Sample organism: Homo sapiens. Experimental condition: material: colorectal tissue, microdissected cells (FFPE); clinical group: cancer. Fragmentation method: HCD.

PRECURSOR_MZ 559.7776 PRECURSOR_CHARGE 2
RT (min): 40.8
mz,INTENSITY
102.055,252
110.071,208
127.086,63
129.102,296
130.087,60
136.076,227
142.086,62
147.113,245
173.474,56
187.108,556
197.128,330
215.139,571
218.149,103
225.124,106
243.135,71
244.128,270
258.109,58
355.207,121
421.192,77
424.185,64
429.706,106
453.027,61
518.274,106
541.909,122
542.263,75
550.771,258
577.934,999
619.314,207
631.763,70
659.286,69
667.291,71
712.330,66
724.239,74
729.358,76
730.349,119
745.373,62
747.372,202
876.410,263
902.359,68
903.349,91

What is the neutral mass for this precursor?
1117.541 Da, i.e. (m/z − 1.00728) × 2.

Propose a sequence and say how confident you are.
ELEQTYHAK
ID confidence: almost certain

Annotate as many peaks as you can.
a1 102.055, H immonium 110.071, y1-H2O 129.102, y1-NH3 130.087, Y immonium 136.076, y1 147.113, a2 215.139, y2 218.149, b2-H2O 225.124, b2 243.135, EQ internal 258.109, y3 355.207, y7-H2O^2+ 429.706, y4 518.274, parent-H2O^2+ 550.771, y5 619.314, y6-H2O 729.358, y6-NH3 730.349, y6 747.372, y7 876.410